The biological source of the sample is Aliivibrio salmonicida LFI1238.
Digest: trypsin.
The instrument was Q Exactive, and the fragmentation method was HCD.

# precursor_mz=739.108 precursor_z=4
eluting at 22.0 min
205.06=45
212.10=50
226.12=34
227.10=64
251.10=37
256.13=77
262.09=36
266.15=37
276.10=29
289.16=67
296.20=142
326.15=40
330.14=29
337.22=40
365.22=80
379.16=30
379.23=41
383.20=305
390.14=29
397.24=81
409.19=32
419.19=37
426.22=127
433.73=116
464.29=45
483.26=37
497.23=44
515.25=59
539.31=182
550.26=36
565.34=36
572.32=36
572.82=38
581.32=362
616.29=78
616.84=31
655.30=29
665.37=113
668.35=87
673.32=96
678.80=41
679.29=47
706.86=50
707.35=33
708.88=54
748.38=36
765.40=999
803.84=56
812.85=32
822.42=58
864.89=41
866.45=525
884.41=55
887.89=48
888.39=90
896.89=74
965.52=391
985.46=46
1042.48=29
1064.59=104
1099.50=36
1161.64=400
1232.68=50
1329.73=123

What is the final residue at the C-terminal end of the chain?
Residue: arginine (R).

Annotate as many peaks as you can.
205.06 int GM(ox), 212.10 int PN, 227.10 int PE, 251.10 int YS, 256.13 int TGP, 262.09 int GGM(ox), 266.15 int PAP, 276.10 int M(ox)GA, 289.16 y2, 296.20 int PVV, 365.22 int PAPV, 379.16 int GAYS, 383.20 y6++, 397.24 int PVVT, 409.19 y3-NH3, 419.19 int AYSP, 426.22 y3, 433.73 y7++, 464.29 int PAPVV, 483.26 y8++, 497.23 b5-H2O, 515.25 b5, 539.31 y4, 550.26 b12++, 565.34 int PAPVVT, 572.32 y10-H2O++, 572.82 y10-H2O++ 13C, 581.32 y10++, 616.29 b6, 616.84 y11++, 655.30 b7-H2O, 665.37 y12++, 668.35 y5, 673.32 b7, 678.80 b15-H2O++, 679.29 b15-NH3++, 708.88 y13++, 748.38 y6-NH3, 765.40 y6, 803.84 b17-H2O++, 812.85 b17++, 866.45 y7, 884.41 b9, 887.89 b19-H2O++, 888.39 b19-NH3++, 896.89 b19++, 965.52 y8, 985.46 b10, 1042.48 b11, 1064.59 y9, 1099.50 b12, 1161.64 y10, 1232.68 y11, 1329.73 y12

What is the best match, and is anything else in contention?
VGDKDTGPNTGGM(ox)GAYSPAPVVTPEIHNR (confident, 99%)

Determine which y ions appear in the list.
y2, y3, y4, y5, y6, y7, y8, y9, y10, y11, y12 and y13.